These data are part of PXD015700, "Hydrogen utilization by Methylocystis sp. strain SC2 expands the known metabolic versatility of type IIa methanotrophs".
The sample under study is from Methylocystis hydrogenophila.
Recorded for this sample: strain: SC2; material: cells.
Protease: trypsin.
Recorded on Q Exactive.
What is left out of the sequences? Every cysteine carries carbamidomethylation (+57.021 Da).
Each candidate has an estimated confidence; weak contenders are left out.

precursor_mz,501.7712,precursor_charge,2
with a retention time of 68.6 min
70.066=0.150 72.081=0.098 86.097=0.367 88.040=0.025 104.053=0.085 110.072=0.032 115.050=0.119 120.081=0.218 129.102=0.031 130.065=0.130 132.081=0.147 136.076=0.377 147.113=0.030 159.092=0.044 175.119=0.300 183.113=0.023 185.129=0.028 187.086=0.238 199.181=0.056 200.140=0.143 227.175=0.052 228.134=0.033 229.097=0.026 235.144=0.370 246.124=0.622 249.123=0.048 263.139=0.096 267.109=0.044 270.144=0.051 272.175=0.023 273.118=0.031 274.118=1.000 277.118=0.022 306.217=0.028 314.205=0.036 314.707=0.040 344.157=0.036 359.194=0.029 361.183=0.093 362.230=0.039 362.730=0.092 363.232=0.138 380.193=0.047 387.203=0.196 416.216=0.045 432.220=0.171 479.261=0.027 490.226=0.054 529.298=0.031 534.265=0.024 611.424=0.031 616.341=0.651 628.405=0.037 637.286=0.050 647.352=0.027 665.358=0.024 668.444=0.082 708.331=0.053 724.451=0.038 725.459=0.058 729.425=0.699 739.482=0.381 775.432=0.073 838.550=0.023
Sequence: SWLLAAADR
Posterior probability: 0.98
Other possibilities: none
PTMs: none
Precursor error: -1.6 ppm
Matched intensity: 52%
Bonds covered: 5 of 8
Stretches of unproven order: S1-W2, L4-A5, A7-D8
Peak labels:
86.097: imm(L/I)
88.040: imm(D)
159.092: imm(W)
175.119: y(1)
185.129: LA internal
199.181: LL-CO internal
227.175: LL internal
246.124: a(2)
273.118: y(2)-NH3
274.118: b(2)
344.157: y(3)-NH3
361.183: y(3)
387.203: b(3)
432.220: y(4)
616.341: y(6)
729.425: y(7)